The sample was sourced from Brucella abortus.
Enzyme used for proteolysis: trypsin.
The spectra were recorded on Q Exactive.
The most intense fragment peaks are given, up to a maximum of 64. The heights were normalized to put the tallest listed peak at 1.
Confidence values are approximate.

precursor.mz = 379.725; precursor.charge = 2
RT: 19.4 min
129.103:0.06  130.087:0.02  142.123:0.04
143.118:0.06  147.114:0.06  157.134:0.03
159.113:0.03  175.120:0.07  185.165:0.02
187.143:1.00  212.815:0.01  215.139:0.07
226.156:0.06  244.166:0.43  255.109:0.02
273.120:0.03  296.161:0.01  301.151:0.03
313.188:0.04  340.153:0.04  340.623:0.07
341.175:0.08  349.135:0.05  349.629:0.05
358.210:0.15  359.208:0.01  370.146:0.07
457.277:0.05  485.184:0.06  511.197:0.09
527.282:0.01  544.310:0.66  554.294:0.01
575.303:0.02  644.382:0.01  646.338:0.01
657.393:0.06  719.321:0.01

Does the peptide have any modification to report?
No, none to report.

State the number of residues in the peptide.
Residues: 7.

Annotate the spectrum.
147.114 [y1 +K] | 244.166 [y2 +P] | 358.210 [y3 +N] | 457.277 [y4 +V] | 544.310 [y5 +S] | 657.393 [y6 +L] | 215.139 [b2 +TL] | 129.103 [y1-H2O] | 130.087 [y1-NH3] | 226.156 [y2-H2O] | 527.282 [y5-NH3] | 187.143 [a2] | 301.151 [int. SVN]

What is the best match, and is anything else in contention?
{"TLSVNPK": "99%"}

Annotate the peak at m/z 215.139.
The ion b2 gives the peak at m/z 215.139; it corresponds to the first 2 residues (TL), charge 1+.

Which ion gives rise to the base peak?
Peak m/z 187.143 -> a2: the first 2 residues (TL), charge 1+, minus CO.